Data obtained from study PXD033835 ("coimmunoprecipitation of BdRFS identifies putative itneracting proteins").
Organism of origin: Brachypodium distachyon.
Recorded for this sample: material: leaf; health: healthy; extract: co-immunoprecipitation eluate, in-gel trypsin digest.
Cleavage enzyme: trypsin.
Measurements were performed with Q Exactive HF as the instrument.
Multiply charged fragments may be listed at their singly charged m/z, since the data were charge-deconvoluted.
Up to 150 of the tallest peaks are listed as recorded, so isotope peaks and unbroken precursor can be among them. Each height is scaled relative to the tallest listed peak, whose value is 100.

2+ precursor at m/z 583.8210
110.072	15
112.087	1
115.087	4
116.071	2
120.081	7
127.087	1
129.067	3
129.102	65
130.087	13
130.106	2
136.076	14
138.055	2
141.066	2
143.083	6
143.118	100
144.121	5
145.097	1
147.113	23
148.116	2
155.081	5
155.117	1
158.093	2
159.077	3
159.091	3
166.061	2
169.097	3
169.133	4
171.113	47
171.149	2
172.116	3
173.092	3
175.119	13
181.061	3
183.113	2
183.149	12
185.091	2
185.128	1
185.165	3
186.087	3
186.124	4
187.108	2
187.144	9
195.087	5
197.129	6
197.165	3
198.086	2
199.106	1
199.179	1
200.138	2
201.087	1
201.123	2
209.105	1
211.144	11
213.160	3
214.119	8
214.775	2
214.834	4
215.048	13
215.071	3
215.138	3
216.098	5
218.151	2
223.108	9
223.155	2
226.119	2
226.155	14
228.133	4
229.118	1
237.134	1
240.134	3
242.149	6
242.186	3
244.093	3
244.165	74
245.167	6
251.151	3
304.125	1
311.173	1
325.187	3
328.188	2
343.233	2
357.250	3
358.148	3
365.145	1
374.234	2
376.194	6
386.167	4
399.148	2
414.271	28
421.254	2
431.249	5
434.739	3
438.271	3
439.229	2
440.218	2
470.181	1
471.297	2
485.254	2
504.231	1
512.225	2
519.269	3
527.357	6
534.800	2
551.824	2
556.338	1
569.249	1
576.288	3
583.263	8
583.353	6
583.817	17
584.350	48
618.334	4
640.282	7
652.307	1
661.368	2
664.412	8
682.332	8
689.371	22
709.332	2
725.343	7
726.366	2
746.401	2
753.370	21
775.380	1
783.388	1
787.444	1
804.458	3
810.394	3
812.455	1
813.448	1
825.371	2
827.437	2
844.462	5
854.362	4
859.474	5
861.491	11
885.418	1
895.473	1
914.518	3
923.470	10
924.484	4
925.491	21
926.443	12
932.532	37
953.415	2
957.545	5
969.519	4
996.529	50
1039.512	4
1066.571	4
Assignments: 147.11 [y1 +K]; 244.17 [y2 +P]; 357.25 [y3 +L]; 414.27 [y4 +G]; 527.36 [y5 +I]; 664.41 [y6 +H]; 434.74 [y8^2 +GM[Oxidation]]; 925.49 [y9 +G]; 996.53 [y10 +A]; 171.11 [b2 +GI]; 242.15 [b3 +A]; 640.28 [b7]; 753.37 [b8 +I]; 810.39 [b9 +G]; 923.47 [b10 +L]; 129.10 [y1-18]; 130.09 [y1-17]; 226.16 [y2-18]; 861.49 [y9-64]; 932.53 [y10-64]; 439.23 [b6-64]; 576.29 [b7-64]; 689.37 [b8-64]; 859.47 [b10-64]; 143.12 [a2]; 551.82 [precursor-64^2]; 583.82 [precursor^2]; 129.07 [internal AG]; 183.15 [internal LP-28]; 185.13 [internal IA]; 186.09 [internal AGG]; 211.14 [internal LP]; 223.16 [internal HI-28]; 251.15 [internal HI]; 421.25 [internal HIGL]; 110.07 [imm H]; 130.11 [y1-18+i]; 144.12 [a2+i]; 148.12 [y1+i]; 172.12 [b2+i]; 245.17 [y2+i]
Top candidate: GIAGGM[Oxidation]HIGLPK (almost certain, 99%)
Modified residues: oxidation on M6
Calculated monoisotopic mass: 1165.6278 Da
Share of listed intensity explained: 62%
Backbone bonds with an ion: 9 of 11
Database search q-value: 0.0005
Source protein: Large ribosomal subunit protein uL15/eL18 domain-containing protein (LOC100827203, I1H7Z7)
Position in protein: 136-147
Species: Brachypodium distachyon
Order taken from the database: G1-I2, G5-M6